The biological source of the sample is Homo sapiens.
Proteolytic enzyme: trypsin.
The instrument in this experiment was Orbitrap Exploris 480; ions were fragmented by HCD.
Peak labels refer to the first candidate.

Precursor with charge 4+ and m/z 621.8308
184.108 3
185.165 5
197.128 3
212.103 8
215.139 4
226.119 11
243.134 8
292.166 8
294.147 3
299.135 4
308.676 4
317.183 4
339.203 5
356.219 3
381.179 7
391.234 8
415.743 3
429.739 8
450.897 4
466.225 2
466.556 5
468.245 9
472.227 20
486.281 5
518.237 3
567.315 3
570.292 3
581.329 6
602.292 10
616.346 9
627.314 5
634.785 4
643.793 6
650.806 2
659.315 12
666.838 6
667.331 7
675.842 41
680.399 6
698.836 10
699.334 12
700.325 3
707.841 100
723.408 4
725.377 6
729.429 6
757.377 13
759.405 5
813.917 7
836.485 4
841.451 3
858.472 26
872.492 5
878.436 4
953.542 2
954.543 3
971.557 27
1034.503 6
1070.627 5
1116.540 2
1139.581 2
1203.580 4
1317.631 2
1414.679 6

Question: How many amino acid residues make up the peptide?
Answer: 21 amino acid residues.

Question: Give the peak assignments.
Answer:
294.147: y2 +M[Oxidation]K
381.179: y3 +S
518.237: y4 +H
1116.540: y9
1203.580: y10 +S
602.292: y10++
1317.631: y11 +N
659.315: y11++
1414.679: y12 +P
707.841: y12++
472.227: y12+++
757.377: y13++ +V
813.917: y14++ +I
878.436: y15++ +E
292.166: b2 +YK
391.234: b3 +V
616.346: b5 +PQ
308.676: b5++
729.429: b6 +L
858.472: b7 +E
429.739: b7++
971.557: b8 +I
486.281: b8++
1070.627: b9 +V
317.183: y3-CH4SO
1139.581: y10-CH4SO
570.292: y10-CH4SO++
627.314: y11-CH4SO++
650.806: y11-NH3++
675.842: y12-CH4SO++
698.836: y12-H2O++
699.334: y12-NH3++
725.377: y13-CH4SO++
841.451: b7-NH3
953.542: b8-H2O
184.108: int PN-CO
197.128: int VP
212.103: int PN
215.139: int LE-CO
226.119: int PQ
243.134: int LE
299.135: int PNS
339.203: int PQL
356.219: int LEI
468.245: int PQLE
581.329: int PQLEI
680.399: int PQLEIV
954.543: b8-H2O isotope

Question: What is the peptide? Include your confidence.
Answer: YKVPQLEIVPNSAEERLHSM[Oxidation]K (almost certain)

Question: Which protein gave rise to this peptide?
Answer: Alpha-S1-casein (CSN1S1, P02662, Bos taurus), residues 119 to 139.

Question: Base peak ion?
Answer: m/z: 707.841 | Ion: y12++ | Description: the last 12 residues (PNSAEERLHSMK), charge 2+